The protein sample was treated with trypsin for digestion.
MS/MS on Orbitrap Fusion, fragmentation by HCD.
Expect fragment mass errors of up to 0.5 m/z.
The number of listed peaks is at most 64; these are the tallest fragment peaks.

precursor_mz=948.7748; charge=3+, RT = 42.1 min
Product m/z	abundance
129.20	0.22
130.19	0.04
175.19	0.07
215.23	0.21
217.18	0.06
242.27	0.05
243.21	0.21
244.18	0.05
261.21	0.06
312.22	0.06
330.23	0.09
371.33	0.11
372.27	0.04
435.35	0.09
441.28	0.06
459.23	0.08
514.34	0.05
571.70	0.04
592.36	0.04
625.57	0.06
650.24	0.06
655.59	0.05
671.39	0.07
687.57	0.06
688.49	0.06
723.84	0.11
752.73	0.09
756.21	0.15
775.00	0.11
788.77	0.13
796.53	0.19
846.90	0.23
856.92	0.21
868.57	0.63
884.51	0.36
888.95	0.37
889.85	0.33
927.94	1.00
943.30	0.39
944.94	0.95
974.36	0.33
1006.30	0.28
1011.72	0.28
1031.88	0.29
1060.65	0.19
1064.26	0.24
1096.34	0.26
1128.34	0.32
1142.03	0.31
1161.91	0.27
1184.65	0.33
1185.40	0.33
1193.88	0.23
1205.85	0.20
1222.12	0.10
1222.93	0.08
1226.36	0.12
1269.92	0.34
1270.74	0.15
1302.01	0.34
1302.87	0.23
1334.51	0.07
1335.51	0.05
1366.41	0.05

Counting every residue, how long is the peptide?
23 residues long.

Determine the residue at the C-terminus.
R = arginine.

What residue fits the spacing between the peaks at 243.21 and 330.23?
The spacing of 87.02 matches serine (S), whose residue mass is 87.03.

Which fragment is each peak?
175.19: y1 +R
435.35: y3 +LM(ox)
1060.65: y8
687.57: y11^2+ +QAN
756.21: y12^2+ +H
888.95: y14^2+ +HE
1128.34: y18^2+
752.73: y18^3+
1193.88: y19^2+ +M
1302.01: y21^2+ +SE
1366.41: y22^2+ +E
243.21: b2 +LE
330.23: b3 +S
459.23: b4 +E
1334.51: b11
1205.85: b20^2+
1184.65: y19-H2O^2+
312.22: b3-H2O
441.28: b4-H2O
215.23: a2
1006.30: y16^2+ or b17^2+

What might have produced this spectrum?
LESEMEDAYHEHQANLLRQDLM(ox)R [99%]

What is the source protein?
Splicing factor, proline- and glutamine-rich (SFPQ, P23246), residues 519 to 541.

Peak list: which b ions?
b2, b3, b4, b11 and b20.

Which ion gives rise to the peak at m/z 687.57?
m/z 687.57 is assigned as y11^2+, that is, the last 11 residues (QANLLRQDLMR), charge 2+.

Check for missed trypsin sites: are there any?
1 missed, following R18.